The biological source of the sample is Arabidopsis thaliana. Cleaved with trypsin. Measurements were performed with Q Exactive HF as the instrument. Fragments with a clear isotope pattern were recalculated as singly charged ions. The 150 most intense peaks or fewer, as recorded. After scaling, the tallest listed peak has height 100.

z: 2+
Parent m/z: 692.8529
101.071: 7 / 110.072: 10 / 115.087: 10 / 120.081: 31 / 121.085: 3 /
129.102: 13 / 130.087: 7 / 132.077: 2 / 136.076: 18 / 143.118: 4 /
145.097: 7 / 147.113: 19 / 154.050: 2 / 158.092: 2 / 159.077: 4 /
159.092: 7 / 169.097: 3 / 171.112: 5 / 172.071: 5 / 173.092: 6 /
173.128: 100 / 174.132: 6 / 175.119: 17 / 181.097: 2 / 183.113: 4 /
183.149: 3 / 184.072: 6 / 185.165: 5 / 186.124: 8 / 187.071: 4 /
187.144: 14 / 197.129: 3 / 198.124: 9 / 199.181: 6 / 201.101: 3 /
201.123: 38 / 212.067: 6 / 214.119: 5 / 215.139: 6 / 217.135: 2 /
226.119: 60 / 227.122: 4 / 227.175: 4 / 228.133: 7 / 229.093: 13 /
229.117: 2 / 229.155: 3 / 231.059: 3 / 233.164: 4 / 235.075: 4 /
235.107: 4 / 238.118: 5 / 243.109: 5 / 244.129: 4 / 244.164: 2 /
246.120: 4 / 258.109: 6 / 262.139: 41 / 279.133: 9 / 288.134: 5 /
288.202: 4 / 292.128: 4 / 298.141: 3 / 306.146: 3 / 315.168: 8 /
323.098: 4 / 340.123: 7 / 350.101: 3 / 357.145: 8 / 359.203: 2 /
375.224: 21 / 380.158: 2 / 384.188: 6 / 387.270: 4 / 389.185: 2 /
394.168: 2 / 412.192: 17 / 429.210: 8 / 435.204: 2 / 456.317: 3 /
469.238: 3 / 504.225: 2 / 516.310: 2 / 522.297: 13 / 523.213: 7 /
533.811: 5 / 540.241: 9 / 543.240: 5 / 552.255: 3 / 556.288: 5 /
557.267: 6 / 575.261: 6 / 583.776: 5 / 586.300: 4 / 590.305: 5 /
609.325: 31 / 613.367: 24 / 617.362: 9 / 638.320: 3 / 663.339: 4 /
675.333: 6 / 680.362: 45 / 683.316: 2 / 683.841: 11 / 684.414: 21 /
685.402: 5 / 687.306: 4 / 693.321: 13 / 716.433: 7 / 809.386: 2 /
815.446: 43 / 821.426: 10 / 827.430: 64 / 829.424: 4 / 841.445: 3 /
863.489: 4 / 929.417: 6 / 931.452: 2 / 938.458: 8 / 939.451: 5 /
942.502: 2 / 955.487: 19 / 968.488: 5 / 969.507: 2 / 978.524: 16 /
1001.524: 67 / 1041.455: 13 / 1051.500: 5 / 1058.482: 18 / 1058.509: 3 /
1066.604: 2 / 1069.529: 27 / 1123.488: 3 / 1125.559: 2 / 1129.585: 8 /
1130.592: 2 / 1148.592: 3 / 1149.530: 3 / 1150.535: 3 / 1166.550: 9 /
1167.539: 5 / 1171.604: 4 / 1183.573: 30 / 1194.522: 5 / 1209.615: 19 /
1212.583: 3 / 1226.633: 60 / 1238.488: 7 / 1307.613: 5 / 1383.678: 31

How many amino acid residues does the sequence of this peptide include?
12 residues in total.

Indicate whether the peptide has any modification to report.
No modifications to list.

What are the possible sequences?
GTPQWMAPEVLR
How sure: firm, 99%

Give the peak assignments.
mz,ion
101.071,imm Q
158.092,y1-NH3
159.077,b2
159.092,imm W
175.119,y1
228.133,a3
238.118,b3-H2O
288.202,y2
298.141,internal-APE
384.188,b4
387.270,y3
516.310,y4
543.240,internal-PQWM
552.255,b5-H2O
556.288,y9-H2O++
613.367,y5
815.446,y7
1001.524,y8
1129.585,y9
1130.592,y9 M+1
1209.615,y10-NH3
1226.633,y10
Probable co-eluting peptide: SLNNQFASFIDK/2 at m/z 692.35, with y1 147.113, b2 201.123, y2 262.139, b3 315.168, y3 375.224, b4 429.210, b5 557.267, y5 609.325, y6 680.362, y7 827.430, y8 955.487, y9 1069.529, y10 1183.573